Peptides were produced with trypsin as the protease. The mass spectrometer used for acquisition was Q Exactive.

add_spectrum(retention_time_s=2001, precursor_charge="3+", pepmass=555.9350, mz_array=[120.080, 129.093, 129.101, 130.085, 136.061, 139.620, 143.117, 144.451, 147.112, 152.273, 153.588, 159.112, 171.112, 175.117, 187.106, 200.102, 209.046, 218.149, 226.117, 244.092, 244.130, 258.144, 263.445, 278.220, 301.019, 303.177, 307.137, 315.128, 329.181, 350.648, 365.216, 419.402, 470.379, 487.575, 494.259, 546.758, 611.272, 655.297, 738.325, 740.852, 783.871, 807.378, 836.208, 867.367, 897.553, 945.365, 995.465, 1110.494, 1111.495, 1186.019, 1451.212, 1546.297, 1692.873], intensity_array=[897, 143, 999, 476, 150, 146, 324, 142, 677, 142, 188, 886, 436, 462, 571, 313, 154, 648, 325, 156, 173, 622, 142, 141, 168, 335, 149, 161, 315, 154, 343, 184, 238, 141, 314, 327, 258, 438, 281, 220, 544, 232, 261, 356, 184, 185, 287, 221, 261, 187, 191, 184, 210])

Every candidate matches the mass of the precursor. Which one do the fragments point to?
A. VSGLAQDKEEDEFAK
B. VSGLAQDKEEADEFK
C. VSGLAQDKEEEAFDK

A

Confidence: very high
What each peak is: 120.080 [imm. F], 129.101 [y1-H2O], 130.085 [y1-NH3], 143.117 [int GL-CO], 147.112 [y1], 159.112 [a2], 171.112 [int GL], 187.106 [b2], 200.102 [int AQ], 218.149 [y2], 226.117 [b3-H2O], 244.092 [int QD], 244.130 [b3], 258.144 [int KE], 315.128 [int AQD], 329.181 [int SGLA], 365.216 [y3], 494.259 [y4], 611.272 [y10-NH3^2], 655.297 [y11^2], 738.325 [y6], 783.871 [y14^2], 867.367 [y7], 995.465 [y8], 1110.494 [y9], 1111.495 [y9 iso1]